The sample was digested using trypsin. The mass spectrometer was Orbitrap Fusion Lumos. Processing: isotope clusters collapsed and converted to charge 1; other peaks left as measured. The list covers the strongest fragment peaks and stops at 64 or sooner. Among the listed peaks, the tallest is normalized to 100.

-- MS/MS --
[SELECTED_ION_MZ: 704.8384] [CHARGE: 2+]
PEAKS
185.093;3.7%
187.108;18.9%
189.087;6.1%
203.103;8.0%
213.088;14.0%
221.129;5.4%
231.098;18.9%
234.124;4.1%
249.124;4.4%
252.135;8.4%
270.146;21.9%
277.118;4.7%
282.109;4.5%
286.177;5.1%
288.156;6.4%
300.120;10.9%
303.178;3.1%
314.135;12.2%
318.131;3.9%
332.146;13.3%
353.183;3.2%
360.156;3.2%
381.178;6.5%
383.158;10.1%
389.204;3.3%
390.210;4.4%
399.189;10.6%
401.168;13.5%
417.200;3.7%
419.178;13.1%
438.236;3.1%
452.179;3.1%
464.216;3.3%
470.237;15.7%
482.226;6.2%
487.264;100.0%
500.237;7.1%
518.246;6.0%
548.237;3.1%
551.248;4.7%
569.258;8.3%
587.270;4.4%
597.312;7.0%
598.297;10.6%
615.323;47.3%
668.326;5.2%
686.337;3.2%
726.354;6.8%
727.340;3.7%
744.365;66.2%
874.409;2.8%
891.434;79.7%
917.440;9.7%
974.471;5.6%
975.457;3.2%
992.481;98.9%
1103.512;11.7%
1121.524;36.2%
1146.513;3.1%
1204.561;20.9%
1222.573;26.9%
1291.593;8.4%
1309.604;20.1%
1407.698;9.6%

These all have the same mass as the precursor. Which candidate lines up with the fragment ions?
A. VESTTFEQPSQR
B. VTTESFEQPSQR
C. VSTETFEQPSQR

VSTETFEQPSQR, labeled C.

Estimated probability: 0.99
Labelled peaks:
mz,ion
185.09,internal-PS
187.11,b2
189.09,internal-ST
203.10,internal-TE-28
213.09,internal-TE-18
221.13,internal-TF-28
231.10,internal-TE
249.12,internal-TF
270.15,b3-18
277.12,internal-FE
288.16,b3
300.12,internal-STE-18
303.18,y2
314.14,internal-TET-18
318.13,internal-STE
332.15,internal-TET
389.20,a4
390.21,y3
399.19,b4-18
417.20,b4
419.18,internal-STET
470.24,y4-17
487.26,y4
500.24,b5-18
518.25,b5
597.31,y5-18
598.30,y5-17
615.32,y5
726.35,y6-18
727.34,y6-17
744.37,y6
874.41,y7-17
891.43,y7
974.47,y8-18
975.46,y8-17
992.48,y8
1103.51,y9-18
1121.52,y9
1204.56,y10-18
1222.57,y10
1291.59,y11-18
1309.60,y11